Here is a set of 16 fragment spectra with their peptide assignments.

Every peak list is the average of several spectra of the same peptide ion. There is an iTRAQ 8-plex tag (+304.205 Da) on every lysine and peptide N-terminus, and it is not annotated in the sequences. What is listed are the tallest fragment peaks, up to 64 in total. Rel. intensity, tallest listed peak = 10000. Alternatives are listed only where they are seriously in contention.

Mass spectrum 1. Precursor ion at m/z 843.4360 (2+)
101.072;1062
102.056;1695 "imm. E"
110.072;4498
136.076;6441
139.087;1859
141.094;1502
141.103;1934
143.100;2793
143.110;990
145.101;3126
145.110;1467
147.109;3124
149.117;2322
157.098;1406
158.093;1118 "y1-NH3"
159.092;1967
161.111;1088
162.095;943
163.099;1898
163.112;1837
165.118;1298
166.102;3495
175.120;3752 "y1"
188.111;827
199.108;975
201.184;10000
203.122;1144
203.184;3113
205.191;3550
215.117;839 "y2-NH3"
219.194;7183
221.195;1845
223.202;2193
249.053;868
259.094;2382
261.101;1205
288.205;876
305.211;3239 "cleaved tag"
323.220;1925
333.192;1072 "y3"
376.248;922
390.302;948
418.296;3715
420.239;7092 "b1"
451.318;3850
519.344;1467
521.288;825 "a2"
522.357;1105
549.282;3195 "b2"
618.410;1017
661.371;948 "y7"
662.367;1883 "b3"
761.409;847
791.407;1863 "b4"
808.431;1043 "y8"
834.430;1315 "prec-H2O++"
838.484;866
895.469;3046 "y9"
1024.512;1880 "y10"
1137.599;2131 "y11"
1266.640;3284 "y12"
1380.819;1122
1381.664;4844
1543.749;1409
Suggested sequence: DELESFASAVTGR, secure, 99%
Matched intensity: 28%
Protein's organism: Escherichia coli
Residues the ladder does not order: A7-V10, T11-G12

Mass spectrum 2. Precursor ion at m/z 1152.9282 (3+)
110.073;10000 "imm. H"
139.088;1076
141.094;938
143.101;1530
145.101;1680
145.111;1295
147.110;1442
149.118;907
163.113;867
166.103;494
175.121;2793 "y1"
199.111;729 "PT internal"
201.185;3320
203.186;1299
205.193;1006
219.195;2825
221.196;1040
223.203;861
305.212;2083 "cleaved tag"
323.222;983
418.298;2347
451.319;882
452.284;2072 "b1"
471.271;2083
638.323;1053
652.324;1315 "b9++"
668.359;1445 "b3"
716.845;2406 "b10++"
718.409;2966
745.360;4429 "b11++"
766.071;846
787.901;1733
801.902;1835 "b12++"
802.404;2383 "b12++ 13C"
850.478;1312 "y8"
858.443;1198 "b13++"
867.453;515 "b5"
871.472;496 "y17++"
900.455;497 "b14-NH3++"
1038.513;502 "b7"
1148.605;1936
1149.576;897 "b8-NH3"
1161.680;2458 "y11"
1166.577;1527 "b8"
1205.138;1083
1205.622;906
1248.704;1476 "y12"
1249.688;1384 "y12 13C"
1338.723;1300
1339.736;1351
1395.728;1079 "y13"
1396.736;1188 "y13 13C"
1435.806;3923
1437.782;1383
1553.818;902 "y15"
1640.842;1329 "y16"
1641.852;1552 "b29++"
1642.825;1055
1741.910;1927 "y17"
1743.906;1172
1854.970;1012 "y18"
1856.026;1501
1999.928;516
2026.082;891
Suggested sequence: FTDAQGNQHEGIITSGTFSPTLGYSIALAR, secure, 99%
Matched intensity: 51%
Protein's organism: Escherichia coli
Residues the ladder does not order: T2-D3, A4-Q5, G6-N7, G16-T17, P20-L22, G23-A29

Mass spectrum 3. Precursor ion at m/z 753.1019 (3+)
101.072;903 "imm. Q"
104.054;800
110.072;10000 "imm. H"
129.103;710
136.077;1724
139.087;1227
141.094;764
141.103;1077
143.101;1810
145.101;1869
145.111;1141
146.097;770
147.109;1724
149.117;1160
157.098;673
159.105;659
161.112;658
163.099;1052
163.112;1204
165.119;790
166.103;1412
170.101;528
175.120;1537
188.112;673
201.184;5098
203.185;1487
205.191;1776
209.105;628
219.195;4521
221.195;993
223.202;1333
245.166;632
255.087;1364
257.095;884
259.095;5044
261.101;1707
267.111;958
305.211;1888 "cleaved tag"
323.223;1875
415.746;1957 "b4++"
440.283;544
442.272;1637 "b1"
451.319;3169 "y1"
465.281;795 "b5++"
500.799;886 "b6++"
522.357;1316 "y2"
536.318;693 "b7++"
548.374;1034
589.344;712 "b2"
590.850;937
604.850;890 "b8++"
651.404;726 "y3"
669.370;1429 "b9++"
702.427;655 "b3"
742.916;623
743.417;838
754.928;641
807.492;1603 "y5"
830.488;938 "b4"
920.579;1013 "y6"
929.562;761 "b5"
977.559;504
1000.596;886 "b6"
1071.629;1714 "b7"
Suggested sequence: HFLQVAAHELGVEAK, secure, 99%
Matched intensity: 38%
Residues the ladder does not order: G11-V12

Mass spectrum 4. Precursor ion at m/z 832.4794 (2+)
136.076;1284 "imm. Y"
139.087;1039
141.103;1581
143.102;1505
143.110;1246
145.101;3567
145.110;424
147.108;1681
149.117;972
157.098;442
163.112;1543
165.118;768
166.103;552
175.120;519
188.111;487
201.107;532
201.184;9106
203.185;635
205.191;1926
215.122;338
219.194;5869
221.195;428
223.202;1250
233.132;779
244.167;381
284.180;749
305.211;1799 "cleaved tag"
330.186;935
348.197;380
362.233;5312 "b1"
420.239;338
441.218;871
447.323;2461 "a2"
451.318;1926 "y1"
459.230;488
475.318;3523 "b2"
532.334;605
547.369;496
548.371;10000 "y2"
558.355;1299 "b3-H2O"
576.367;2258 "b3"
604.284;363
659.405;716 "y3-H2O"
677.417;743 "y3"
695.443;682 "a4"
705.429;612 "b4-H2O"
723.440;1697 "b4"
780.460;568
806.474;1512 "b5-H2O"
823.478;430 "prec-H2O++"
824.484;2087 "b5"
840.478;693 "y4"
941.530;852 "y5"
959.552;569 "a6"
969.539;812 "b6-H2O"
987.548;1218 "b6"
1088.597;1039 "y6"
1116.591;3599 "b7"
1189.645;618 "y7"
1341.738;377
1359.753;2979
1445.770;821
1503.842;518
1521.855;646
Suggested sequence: GLTFTYEPK, secure, 99%
Matched intensity: 50%
Protein's organism: Escherichia coli
Residues the ladder does not order: none

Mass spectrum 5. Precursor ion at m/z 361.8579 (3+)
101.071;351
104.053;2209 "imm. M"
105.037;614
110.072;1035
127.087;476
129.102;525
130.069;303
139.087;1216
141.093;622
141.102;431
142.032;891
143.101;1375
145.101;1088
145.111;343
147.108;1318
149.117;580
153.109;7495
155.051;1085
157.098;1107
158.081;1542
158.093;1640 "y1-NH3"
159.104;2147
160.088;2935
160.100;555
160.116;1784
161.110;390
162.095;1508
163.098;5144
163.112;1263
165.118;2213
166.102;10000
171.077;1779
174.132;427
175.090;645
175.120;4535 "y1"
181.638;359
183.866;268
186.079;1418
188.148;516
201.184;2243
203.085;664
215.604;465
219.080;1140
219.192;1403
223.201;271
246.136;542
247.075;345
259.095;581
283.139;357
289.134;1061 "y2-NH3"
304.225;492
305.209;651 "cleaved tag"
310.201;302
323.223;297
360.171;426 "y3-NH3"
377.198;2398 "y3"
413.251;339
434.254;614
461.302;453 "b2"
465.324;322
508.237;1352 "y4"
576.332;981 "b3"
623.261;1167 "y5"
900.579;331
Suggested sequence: GVDMAMR, secure, 99%
Matched intensity: 20%
Protein's organism: Escherichia coli
Residues the ladder does not order: G1-V2, A5-M6

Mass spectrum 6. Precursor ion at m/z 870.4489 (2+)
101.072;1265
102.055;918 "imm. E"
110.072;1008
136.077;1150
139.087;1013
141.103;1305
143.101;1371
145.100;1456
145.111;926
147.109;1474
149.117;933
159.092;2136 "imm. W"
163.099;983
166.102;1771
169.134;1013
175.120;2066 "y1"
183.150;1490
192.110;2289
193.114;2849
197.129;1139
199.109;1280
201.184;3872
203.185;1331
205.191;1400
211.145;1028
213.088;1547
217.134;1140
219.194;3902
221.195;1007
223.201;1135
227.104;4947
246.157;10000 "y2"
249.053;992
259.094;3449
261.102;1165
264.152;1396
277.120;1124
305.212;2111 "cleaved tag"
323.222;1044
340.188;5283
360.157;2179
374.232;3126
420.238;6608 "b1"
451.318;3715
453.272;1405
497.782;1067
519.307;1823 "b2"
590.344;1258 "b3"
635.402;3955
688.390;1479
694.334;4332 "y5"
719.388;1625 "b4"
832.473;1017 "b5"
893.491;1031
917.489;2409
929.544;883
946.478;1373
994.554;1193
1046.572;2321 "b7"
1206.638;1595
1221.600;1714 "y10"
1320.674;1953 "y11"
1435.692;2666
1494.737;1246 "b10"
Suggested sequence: DVAELVDWFDAR, secure, 99%
Matched intensity: 32%
Protein's organism: Escherichia coli
Residues the ladder does not order: V6-D7, W8-D10

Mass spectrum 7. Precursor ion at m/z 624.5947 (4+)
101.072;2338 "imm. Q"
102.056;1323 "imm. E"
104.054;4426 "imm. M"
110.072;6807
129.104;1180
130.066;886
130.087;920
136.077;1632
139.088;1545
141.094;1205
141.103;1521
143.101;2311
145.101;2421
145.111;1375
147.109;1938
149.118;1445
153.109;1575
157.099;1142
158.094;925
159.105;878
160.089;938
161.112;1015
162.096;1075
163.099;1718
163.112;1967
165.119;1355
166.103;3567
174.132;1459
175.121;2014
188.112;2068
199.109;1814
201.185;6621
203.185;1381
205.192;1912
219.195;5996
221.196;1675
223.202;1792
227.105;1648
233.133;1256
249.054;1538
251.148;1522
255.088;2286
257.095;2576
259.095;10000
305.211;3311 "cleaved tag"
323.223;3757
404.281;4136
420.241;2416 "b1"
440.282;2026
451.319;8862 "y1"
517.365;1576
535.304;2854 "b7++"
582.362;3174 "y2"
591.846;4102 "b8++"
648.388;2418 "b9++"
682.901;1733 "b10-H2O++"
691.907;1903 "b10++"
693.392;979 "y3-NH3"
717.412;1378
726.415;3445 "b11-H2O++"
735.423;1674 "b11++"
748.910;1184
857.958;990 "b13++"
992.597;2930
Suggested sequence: DVRPPAELISSMNAQMK, secure, 99%
Matched intensity: 30%
Protein's organism: Escherichia coli
Residues the ladder does not order: V2-E7, M12-N13, A14-Q15

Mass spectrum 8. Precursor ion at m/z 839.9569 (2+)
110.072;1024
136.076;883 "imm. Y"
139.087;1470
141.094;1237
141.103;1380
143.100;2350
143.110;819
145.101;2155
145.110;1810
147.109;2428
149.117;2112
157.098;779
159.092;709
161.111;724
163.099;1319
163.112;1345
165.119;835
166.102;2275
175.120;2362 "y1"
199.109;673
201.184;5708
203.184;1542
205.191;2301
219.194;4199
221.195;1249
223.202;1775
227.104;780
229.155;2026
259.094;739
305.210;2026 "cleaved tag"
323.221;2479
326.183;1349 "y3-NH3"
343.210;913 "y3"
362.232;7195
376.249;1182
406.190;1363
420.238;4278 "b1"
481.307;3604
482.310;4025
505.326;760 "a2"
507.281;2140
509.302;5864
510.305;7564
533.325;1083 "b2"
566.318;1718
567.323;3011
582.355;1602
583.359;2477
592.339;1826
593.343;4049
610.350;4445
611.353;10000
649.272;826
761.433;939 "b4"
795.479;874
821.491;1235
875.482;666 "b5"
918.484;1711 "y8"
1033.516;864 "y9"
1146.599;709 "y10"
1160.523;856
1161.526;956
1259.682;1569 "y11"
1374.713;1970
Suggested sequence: DLLDNVQYAPAR, probable, 90%
Matched intensity: 15%
Protein's organism: Escherichia coli
Residues the ladder does not order: V6-A9, P10-A11

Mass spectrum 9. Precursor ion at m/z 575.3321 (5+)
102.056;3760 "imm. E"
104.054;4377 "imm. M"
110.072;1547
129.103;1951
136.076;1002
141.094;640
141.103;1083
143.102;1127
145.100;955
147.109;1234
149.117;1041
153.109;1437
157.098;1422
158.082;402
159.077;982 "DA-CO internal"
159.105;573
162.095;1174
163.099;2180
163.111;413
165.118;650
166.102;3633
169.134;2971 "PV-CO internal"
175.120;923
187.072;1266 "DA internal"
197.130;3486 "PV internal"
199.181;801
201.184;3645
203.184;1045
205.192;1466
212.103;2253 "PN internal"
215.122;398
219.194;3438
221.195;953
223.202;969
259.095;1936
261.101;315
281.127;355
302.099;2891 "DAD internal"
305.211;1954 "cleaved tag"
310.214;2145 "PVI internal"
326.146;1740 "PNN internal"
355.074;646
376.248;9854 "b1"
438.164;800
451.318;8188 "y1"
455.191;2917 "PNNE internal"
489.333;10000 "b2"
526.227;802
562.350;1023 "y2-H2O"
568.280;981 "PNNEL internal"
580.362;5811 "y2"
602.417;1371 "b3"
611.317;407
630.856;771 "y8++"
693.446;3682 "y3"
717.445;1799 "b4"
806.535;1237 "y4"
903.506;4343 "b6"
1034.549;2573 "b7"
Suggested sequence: ALIDADMPVIVVAPNNELLEK, secure, 99%
Matched intensity: 67%
Protein's organism: Escherichia coli
Residues the ladder does not order: A5-D6, P8-A13, P14-E17

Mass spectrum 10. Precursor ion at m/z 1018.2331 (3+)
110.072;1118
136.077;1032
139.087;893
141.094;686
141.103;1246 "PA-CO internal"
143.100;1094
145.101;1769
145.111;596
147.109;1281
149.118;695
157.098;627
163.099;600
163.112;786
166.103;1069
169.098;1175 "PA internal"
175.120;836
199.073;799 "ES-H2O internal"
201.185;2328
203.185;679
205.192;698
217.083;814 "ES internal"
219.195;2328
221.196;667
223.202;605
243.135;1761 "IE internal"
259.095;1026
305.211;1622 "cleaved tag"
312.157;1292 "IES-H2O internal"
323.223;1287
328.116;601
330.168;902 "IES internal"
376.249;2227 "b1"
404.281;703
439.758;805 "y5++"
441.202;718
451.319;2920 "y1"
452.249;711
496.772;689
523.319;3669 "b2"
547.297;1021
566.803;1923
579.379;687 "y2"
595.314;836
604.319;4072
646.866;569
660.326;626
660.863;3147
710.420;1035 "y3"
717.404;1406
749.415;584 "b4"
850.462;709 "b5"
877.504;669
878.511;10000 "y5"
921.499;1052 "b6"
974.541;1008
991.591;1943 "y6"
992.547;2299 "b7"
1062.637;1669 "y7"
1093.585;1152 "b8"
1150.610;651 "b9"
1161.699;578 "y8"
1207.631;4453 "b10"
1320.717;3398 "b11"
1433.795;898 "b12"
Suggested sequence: AFPETAATGGIIESELVAIPAMQK, secure, 99%
Matched intensity: 55%
Protein's organism: Escherichia coli
Residues the ladder does not order: P3-E4, E13-L16, P20-A21

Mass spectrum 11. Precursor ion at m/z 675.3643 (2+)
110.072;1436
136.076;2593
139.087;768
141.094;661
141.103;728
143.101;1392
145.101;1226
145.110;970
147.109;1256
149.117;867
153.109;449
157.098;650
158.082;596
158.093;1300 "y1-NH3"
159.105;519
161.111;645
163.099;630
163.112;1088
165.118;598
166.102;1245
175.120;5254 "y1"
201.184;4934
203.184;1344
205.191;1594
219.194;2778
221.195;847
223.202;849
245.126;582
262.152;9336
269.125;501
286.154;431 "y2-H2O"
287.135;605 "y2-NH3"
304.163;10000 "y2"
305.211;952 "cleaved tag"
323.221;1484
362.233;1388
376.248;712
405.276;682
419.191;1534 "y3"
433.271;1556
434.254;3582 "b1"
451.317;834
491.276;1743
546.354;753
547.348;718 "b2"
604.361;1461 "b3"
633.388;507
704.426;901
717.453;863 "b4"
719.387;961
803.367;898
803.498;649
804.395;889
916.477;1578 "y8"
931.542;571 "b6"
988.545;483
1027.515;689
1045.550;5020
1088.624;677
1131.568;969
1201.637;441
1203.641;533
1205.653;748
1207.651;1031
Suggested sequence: ELGLVDDER, secure, 99%
Matched intensity: 31%
Protein's organism: Escherichia coli
Residues the ladder does not order: V5-D6

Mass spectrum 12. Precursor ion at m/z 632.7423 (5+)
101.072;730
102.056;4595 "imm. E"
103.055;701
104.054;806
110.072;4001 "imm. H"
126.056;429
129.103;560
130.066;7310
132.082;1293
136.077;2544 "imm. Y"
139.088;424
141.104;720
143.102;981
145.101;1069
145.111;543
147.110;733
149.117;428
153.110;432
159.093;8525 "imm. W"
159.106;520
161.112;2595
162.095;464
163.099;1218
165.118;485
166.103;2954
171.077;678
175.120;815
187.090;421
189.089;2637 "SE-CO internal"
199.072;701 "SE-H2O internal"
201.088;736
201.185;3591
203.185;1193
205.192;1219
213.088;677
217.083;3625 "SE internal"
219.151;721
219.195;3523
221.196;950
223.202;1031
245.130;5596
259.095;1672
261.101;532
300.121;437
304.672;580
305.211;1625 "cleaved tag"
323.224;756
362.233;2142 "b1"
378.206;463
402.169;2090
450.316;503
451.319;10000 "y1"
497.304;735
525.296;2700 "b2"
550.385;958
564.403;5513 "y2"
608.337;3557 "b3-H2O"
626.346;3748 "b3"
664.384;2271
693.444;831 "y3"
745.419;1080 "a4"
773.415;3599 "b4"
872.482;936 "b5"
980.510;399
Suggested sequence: GYTFVSETDTEVIAHLVNWELK, probable, 90%
Matched intensity: 52%
Protein's organism: Escherichia coli
Residues the ladder does not order: S6-W19

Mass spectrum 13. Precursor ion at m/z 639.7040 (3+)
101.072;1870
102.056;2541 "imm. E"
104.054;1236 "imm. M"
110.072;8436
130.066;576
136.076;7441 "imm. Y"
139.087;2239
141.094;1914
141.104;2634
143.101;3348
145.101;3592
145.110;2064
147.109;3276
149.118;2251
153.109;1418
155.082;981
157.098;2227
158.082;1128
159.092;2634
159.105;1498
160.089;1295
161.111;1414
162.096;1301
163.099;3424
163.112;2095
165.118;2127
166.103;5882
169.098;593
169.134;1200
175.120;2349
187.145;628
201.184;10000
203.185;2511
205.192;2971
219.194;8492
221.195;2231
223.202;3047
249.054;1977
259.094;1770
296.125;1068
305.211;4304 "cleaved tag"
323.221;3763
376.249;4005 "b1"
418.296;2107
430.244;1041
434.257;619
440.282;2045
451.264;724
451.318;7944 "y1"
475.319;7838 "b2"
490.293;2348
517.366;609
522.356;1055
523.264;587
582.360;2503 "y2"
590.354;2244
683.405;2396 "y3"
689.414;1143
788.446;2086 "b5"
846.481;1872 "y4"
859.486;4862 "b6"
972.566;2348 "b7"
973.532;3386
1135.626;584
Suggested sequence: AVPSEALVYTMK, secure, 99%
Matched intensity: 30%
Residues the ladder does not order: P3-E5

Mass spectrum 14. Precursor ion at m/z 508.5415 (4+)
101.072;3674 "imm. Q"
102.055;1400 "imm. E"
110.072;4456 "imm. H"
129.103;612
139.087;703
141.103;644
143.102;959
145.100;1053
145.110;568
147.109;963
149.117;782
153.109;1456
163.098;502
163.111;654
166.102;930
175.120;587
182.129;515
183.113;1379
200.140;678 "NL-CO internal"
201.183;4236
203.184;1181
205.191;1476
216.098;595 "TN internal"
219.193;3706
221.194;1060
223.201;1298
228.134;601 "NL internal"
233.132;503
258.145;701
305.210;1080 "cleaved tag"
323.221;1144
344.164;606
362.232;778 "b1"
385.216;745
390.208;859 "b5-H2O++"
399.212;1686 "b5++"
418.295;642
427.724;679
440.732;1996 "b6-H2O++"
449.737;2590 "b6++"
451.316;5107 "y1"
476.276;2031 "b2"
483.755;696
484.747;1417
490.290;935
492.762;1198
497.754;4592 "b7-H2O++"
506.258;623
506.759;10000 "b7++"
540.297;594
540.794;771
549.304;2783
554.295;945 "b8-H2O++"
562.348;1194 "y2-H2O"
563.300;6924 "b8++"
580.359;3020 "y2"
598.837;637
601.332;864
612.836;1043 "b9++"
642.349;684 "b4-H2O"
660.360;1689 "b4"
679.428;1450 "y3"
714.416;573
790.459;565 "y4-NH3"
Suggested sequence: GNPSHTNLVQVEK, secure, 99%
Matched intensity: 59%
Protein's organism: Escherichia coli
Residues the ladder does not order: P3-S4

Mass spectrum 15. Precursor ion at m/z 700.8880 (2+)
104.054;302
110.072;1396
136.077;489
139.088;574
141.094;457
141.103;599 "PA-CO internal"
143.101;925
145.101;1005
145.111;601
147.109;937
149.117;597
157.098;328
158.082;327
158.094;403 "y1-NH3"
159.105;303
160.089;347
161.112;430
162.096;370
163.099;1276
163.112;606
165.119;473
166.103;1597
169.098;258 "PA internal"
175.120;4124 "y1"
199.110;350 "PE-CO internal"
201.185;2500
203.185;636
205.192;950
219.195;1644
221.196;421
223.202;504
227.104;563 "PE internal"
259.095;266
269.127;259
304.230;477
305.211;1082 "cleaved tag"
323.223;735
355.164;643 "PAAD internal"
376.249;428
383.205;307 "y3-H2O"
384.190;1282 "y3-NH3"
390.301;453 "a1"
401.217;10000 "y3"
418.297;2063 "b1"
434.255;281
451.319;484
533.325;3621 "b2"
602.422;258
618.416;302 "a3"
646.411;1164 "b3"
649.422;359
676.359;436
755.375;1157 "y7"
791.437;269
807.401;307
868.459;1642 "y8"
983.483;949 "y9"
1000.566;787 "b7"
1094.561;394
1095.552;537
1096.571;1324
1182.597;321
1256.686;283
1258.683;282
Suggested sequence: IDLPAADPER, secure, 99%
Matched intensity: 53%
Protein's organism: Escherichia coli
Residues the ladder does not order: P4-D7, P8-E9

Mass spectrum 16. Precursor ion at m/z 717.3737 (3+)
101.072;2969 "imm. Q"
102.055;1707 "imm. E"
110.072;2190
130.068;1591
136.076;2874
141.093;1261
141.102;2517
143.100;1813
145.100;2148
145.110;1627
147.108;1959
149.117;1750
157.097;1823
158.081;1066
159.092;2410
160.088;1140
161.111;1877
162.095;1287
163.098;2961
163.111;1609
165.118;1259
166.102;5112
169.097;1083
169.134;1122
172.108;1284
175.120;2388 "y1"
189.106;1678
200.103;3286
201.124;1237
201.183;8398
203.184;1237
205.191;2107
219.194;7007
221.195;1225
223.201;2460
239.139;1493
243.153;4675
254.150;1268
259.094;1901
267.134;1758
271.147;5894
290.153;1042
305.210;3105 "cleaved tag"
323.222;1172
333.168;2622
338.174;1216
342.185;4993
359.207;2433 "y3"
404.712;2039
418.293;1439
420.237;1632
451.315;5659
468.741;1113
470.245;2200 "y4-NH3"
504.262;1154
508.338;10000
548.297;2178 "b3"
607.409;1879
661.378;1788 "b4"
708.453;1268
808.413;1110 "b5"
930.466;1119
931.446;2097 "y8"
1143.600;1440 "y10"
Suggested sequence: GADLM(ox)QALVDSELQPSR, probable, 90%
Matched intensity: 15%
Protein's organism: Escherichia coli
Residues the ladder does not order: G1-D3, Q6-A7, L8-V9, D10-Q14, P15-S16

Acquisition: The sample is from Escherichia coli. The spectra were recorded with HCD fragmentation.